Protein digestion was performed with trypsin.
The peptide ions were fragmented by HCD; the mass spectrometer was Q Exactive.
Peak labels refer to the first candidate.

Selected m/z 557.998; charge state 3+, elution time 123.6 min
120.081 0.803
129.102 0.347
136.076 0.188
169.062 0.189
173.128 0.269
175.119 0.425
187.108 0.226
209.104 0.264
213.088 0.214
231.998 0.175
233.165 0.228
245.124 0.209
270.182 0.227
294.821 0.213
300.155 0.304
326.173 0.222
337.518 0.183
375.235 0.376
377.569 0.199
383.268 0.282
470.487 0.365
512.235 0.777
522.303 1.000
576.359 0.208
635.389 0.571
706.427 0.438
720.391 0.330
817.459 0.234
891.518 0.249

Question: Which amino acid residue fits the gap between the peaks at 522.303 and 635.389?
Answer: A gap of 113.086 fits leucine or isoleucine (L/I), residue mass 113.084.

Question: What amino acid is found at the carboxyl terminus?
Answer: R = arginine.

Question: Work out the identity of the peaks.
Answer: imm. F 120.08; a2 129.10; y1 175.12; y2-NH3 245.12; b3 270.18; internal LAD 300.16; y3 375.24; b4 383.27; y4 522.30; y5 635.39; y6 706.43; y7-NH3 817.46; y8 891.52

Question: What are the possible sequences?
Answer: VGLILADVGQALFLSR
Match probability: 99%

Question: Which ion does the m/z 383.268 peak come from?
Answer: The signal at m/z 383.268 corresponds to b4, namely the first 4 residues (VGLI), charge 1+.

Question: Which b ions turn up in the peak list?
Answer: b3 and b4.